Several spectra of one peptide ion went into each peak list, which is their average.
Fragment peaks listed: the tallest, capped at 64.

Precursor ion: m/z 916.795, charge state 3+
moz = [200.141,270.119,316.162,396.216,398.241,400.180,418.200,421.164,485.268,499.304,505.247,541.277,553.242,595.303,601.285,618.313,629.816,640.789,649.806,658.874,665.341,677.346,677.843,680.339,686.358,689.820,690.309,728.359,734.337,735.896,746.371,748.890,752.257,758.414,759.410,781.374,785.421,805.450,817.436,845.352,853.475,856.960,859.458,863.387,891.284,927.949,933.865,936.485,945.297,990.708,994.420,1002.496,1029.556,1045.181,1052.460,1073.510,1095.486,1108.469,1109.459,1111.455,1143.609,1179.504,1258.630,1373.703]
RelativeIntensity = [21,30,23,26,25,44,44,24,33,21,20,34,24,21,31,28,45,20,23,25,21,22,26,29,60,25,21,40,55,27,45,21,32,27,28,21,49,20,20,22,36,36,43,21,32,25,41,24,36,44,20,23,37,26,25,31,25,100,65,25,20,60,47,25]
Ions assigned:
m/z 1108.469: y11
m/z 1109.459: y11 iso1
m/z 1179.504: y12
m/z 734.337: y7
m/z 1258.630: b12
m/z 746.371: b7
m/z 400.180: int. GIND
m/z 418.200: b4
m/z 859.458: b8
m/z 728.359: b7-H2O
m/z 1029.556: b10
m/z 601.285: b6-NH3
m/z 618.313: b6
m/z 398.241: int. LGIN
m/z 845.352: y8-H2O
m/z 863.387: y8
m/z 505.247: b5
m/z 994.420: y9
m/z 1143.609: b11
Putative peptide: FAAQSIQLGINDIVVAGGMESMSNAPK
Confidence: 0.99
Modified residues: none

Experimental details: Biological source: Zea mays. Acquired with CID fragmentation.